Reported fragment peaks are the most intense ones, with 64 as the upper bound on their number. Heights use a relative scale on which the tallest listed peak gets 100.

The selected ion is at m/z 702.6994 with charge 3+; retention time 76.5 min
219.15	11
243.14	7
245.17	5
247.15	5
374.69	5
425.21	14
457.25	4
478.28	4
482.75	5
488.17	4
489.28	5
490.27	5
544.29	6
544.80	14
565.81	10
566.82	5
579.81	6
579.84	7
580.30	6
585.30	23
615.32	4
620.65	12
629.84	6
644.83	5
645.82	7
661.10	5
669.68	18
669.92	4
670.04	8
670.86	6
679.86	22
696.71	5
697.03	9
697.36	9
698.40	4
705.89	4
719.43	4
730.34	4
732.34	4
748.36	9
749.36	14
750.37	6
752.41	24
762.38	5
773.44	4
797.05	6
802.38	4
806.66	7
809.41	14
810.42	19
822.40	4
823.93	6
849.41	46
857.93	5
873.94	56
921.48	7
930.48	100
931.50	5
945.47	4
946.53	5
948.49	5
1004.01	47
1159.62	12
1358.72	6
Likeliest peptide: VFLENVNRDAVTYTEHAK
Conf.: fairly high, 90%
Modifications: none
Calculated monoisotopic mass: 2105.0542 Da
Backbone bonds with an ion: 10 of 17
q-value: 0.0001
Protein match: Histone H4 (E1B7N2)
Location: 61-78
Measured neutral mass: 2105.076 Da
Fragment annotation:
219.15: a2
243.14: internal-LE
247.15: b2
374.69: y6^2
425.21: y7^2
489.28: b4
544.29: b9^2
579.81: b10^2
585.30: y5
620.65: y16^3
645.82: y11^2
669.68: y17^3
670.86: b12-H2O^2
679.86: b12^2
696.71: precursor-H2O^3
697.03: precursor-NH3^3
730.34: y6-H2O
748.36: y6
752.41: b13-H2O^2
809.41: y14^2
849.41: y7
873.94: y15^2
921.48: y16-H2O^2
930.48: y16^2
948.49: y8
1004.01: y17^2
1358.72: b12

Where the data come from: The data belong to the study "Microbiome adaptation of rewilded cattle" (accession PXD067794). Material from Bos taurus was analysed. Conditions of this sample: material: feces; setting: rewilded free-ranging herd, forest and coastal foraging; extract: microbial cell protein, in-gel tryptic digest. The proteins underwent trypsin digestion. The spectra were recorded on timsTOF Pro.